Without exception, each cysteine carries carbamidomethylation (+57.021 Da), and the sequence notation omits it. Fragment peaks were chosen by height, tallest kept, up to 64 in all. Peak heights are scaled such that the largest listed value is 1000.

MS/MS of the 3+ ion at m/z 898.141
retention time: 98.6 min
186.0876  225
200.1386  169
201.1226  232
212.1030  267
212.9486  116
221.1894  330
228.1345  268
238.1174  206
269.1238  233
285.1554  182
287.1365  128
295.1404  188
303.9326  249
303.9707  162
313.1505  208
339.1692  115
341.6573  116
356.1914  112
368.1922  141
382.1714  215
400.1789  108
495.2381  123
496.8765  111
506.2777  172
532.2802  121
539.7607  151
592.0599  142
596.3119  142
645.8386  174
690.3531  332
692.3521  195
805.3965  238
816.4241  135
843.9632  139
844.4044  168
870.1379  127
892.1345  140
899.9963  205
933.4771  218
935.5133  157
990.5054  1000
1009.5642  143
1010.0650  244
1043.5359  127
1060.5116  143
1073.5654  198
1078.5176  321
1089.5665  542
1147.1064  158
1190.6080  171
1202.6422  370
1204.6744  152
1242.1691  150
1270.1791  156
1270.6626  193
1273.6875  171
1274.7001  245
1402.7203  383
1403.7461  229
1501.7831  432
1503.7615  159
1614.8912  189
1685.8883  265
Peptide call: GPGTSFEFALAIVEALVGKDMANQVK
Match confidence: 99%
Modifications: none | Chemical formula: C121H194N30O37S | Calculated monoisotopic mass: 2691.3942 Da | Cleavages seen: 17 of 25 | Order not shown by the fragments: G1-G3, E7-F8, M21-K26
Marked peaks:
186.0876 → int. AN
200.1386 → int. QV-CO
212.1030 → b3
228.1345 → int. QV
285.1554 → a4
295.1404 → b4-H2O
313.1505 → b4
382.1714 → b5-H2O
400.1789 → b5
690.3531 → y6
805.3965 → y7
892.1345 → p-H2O+++
899.9963 → y17++
933.4771 → y8
935.5133 → y18++
990.5054 → y9
1060.5116 → b11-H2O
1073.5654 → y20++
1078.5176 → b11
1089.5665 → y10
1147.1064 → y21++
1190.6080 → y22++
1202.6422 → y11
1273.6875 → y12
1274.7001 → y12 M+1
1402.7203 → y13
1501.7831 → y14
1614.8912 → y15
1685.8883 → y16

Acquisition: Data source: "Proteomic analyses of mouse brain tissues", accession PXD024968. Biological source: Mus musculus. The study examines brain proteome changes in a creatine transporter (Slc6a8) knockout mouse model of creatine transporter deficiency and the effect of intranasal dodecyl creatine ester treatment. Label-free proteomics was done on cortex, hippocampus, cerebellum, brain stem and muscle from wild-type, vehicle-treated knockout and treated knockout mice (8 per group). This run set holds vehicle-treated knockout and wild-type mice. The enzyme used for digestion was trypsin. Note that the data were acquired on Q Exactive HF with HCD fragmentation.